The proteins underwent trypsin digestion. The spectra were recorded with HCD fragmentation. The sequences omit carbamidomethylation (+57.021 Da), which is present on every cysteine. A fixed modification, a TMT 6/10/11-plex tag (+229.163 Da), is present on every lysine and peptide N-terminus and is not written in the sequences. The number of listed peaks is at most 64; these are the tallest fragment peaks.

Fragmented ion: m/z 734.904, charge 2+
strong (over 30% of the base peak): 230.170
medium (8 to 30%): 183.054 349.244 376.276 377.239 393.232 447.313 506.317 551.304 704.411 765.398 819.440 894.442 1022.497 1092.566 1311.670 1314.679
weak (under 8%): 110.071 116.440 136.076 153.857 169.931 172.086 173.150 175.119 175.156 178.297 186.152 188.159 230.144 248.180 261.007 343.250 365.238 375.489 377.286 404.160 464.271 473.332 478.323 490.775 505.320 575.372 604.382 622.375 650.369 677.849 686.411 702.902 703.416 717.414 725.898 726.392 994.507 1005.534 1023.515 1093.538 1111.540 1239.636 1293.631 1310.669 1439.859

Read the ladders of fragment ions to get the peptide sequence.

From precursor m/z 734.904 and charge 2+, the neutral mass comes to 1467.793 Da.

y ladder, read from the C-terminal end, beginning with water plus a proton (19.018):
y1 376.276: +357.258 = K(+229.16)
y2 447.313: +71.037 = A
y3 575.372: +128.059 = Q
y4 704.411: +129.039 = E
y5 819.440: +115.029 = D
y 1005.534: +186.094 = a gap, perhaps W, or S + V
y 1092.566: +87.032 = S
Between the last y ion and the whole peptide (MH+): 376.23 = F with the terminal +229.16

Here is the b series, read from the N-terminus and starting from a proton (1.007):
b1 377.239: +376.232 = F with the terminal +229.16
b2 464.271: +87.032 = S
b3 551.304: +87.033 = S
b4 650.369: +99.065 = V
b5 765.398: +115.029 = D
b6 894.442: +129.044 = E
b7 1022.497: +128.055 = Q
b8 1093.538: +71.041 = A
Interval from the last b ion to the full peptide (MH+ less H2O): 357.25 = K(+229.16)

Peptide match FSSVDEQAK; calc. mass 1467.798 Da.

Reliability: high, 99%
Fragment assignments: {"230.170": "tag ion", "376.276": "y1", "765.398": "b5", "377.239": "b1", "704.411": "y4", "349.244": "a1", "1022.497": "b7", "447.313": "y2", "819.440": "y5", "551.304": "b3", "1092.566": "y8", "894.442": "b6", "464.271": "b2", "1093.538": "b8", "575.372": "y3", "726.392": "precursor-NH3²⁺", "994.507": "a7", "650.369": "b4", "1005.534": "y7", "686.411": "y4-H2O", "725.898": "precursor-H2O²⁺", "622.375": "a4"}